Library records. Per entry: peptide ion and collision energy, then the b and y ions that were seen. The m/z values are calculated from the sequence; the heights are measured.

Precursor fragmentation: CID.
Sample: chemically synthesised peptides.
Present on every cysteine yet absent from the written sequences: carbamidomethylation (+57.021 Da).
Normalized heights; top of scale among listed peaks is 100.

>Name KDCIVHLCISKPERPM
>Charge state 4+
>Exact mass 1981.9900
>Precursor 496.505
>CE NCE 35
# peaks
m=244.129 h=2 b2 / m=247.111 h=4 y2 / m=315.157 h=100 y5++ / m=342.833 h=4 b8+++
m=373.188 h=4 y9+++ / m=377.189 h=17 b6++ / m=379.205 h=6 y6++ / m=403.212 h=6 y3
m=404.160 h=6 b3 / m=409.539 h=6 b10+++ / m=410.883 h=26 y10+++ / m=422.721 h=6 y7++
m=433.731 h=9 b7++ / m=452.237 h=4 b11+++ / m=456.569 h=28 y11+++ / m=479.263 h=34 y8++
m=484.588 h=13 b12+++ / m=489.592 h=2 y12+++ / m=513.747 h=13 b8++ / m=517.244 h=9 b4
m=527.602 h=9 b13+++ / m=532.255 h=19 y4 / m=559.278 h=36 y9++ / m=570.289 h=13 b9++
m=579.636 h=4 b14+++ / m=580.630 h=45 y14+++ / m=613.805 h=32 b10++ / m=616.312 h=92 b5
m=618.972 h=77 y15+++ / m=629.308 h=100 y5 / m=677.852 h=11 b11++ / m=684.350 h=45 y11++
m=733.884 h=26 y12++ / m=753.371 h=11 b6 / m=757.403 h=4 y6 / m=790.426 h=13 y13++
m=844.435 h=9 y7 / m=866.455 h=4 b7
//

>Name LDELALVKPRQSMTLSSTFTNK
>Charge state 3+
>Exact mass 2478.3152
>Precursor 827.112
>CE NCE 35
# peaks
m=261.156 h=4 y2 / m=358.161 h=13 b3 / m=362.203 h=4 y3 / m=392.695 h=2 y7++
m=441.768 h=3 b8++ / m=449.237 h=1 y8++ / m=471.245 h=7 b4 / m=499.761 h=2 y9++
m=509.272 h=5 y4 / m=542.282 h=13 b5 / m=565.282 h=3 y10++ / m=568.345 h=9 b10++
m=608.798 h=2 y11++ / m=610.320 h=8 y5 / m=632.375 h=6 b11++ / m=655.366 h=15 b6
m=672.827 h=5 y12++ / m=675.891 h=6 b12++ / m=697.352 h=12 y6 / m=741.411 h=51 b13++
m=754.435 h=24 b7 / m=784.384 h=32 y7 / m=791.935 h=26 b14++ / m=799.404 h=100 y14++
m=848.477 h=6 b15++ / m=863.451 h=79 y15++ / m=882.529 h=4 b8 / m=891.993 h=8 b16++
m=897.468 h=7 y8 / m=912.985 h=85 y16++ / m=935.509 h=5 b17++ / m=969.527 h=72 y17++
m=979.582 h=4 b9 / m=986.033 h=3 b18++ / m=998.515 h=11 y9 / m=1005.046 h=89 y18++
m=1059.567 h=10 b19++ / m=1061.588 h=19 y19++ / m=1110.091 h=12 b20++ / m=1126.109 h=10 y20++
m=1129.556 h=4 y10 / m=1135.683 h=8 b10 / m=1167.112 h=11 b21++ / m=1183.623 h=8 y21++
m=1216.588 h=4 y11 / m=1263.742 h=3 b11 / m=1344.646 h=3 y12 / m=1350.774 h=3 b12
m=1500.748 h=1 y13
//

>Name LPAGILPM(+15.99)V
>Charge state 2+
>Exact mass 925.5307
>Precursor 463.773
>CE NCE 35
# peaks
m=211.144 h=5 b2 / m=265.122 h=7 y2 / m=282.181 h=2 b3 / m=339.203 h=2 b4
m=362.174 h=70 y3 / m=452.287 h=100 b5 / m=475.258 h=100 y4 / m=565.371 h=70 b6
m=662.424 h=6 b7 / m=716.401 h=5 y7 / m=809.459 h=49 b8
//

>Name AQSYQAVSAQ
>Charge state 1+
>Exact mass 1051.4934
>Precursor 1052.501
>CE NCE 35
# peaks
m=404.214 h=2 y4 / m=450.198 h=11 b4 / m=475.251 h=5 y5 / m=578.257 h=10 b5
m=603.310 h=13 y6 / m=649.294 h=20 b6 / m=748.362 h=100 b7 / m=766.373 h=4 y7
m=835.394 h=32 b8 / m=853.405 h=12 y8 / m=906.432 h=88 b9 / m=981.464 h=2 y9
//

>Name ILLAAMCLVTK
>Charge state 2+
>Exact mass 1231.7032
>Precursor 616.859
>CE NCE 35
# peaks
m=227.175 h=31 b2 / m=248.160 h=22 y2 / m=340.259 h=22 b3 / m=347.229 h=17 y3
m=411.297 h=21 b4 / m=460.313 h=10 y4 / m=482.334 h=27 b5 / m=503.775 h=48 y9++
m=560.317 h=7 y10++ / m=751.384 h=58 y6 / m=773.405 h=9 b7 / m=822.421 h=67 y7
m=886.489 h=17 b8 / m=893.458 h=70 y8 / m=985.557 h=50 b9 / m=1006.542 h=100 y9
m=1086.605 h=15 b10 / m=1119.626 h=4 y10
//

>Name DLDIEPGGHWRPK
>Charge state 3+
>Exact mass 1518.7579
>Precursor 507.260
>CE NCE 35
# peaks
m=229.118 h=9 b2 / m=344.145 h=6 b3 / m=457.229 h=2 b4 / m=467.754 h=10 y8++
m=532.275 h=17 y9++ / m=586.346 h=1 y4 / m=588.817 h=19 y10++ / m=646.331 h=100 y11++
//

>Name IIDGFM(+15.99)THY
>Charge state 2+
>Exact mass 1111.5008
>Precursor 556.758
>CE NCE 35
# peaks
m=182.081 h=2 y1 / m=227.175 h=20 b2 / m=319.140 h=1 y2 / m=342.202 h=7 b3
m=399.224 h=1 b4 / m=420.188 h=2 y3 / m=443.674 h=4 y7++ / m=466.221 h=7 b8++
m=500.216 h=5 y8++ / m=546.292 h=2 b5 / m=567.223 h=4 y4 / m=693.328 h=1 b6
m=714.292 h=4 y5 / m=771.313 h=13 y6 / m=886.340 h=100 y7 / m=931.434 h=2 b8
m=999.424 h=4 y8
//